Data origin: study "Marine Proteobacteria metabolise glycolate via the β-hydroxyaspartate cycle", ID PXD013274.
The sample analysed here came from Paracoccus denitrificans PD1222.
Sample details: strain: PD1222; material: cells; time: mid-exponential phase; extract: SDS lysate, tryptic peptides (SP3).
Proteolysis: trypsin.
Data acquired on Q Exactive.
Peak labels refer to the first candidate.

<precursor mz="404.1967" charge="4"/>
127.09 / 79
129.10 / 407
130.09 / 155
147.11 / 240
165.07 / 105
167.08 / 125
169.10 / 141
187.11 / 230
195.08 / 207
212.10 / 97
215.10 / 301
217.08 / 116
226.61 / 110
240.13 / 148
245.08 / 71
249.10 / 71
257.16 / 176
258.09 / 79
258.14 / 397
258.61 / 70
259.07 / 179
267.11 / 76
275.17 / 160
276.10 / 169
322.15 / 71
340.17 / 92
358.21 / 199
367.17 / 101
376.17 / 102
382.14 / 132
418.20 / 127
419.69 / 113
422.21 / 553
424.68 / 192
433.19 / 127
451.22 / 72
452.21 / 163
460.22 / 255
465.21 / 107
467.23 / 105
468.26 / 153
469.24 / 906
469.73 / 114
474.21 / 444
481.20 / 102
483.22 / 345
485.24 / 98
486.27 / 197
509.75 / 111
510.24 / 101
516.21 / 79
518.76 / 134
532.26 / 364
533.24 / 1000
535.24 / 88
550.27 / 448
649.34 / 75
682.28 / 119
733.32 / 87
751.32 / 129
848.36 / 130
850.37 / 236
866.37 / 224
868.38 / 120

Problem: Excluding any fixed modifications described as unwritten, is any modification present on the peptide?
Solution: Yes, as follows: oxidation on M12.

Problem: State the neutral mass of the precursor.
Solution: (m/z − 1.00728) × 4 = 1612.758 Da.

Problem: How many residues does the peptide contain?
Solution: Its length is 14 residues.

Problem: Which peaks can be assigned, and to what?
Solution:
129.10  y1-H2O
130.09  y1-NH3
147.11  y1
187.11  a2
215.10  b2
257.16  y2-H2O
258.14  y2-NH3
275.17  y2
358.21  y3-CH4SO
382.14  int. DEH
422.21  y3
467.23  y12+++
474.21  b9-H2O++
481.20  b4
483.22  b9++
486.27  y4-CH4SO
532.26  y4-H2O
533.24  y4-NH3
550.27  y4
649.34  y5

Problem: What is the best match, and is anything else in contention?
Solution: VDEHKDGPSVQM(+15.99)QK (high, 99%)

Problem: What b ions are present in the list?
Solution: b2, b4 and b9.

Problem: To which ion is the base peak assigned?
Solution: mz=533.24; ion=y4-NH3; description=the last 4 residues (QMQK), charge 1+ after loss of ammonia

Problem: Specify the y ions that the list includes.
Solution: y1, y2, y3, y4, y5 and y12.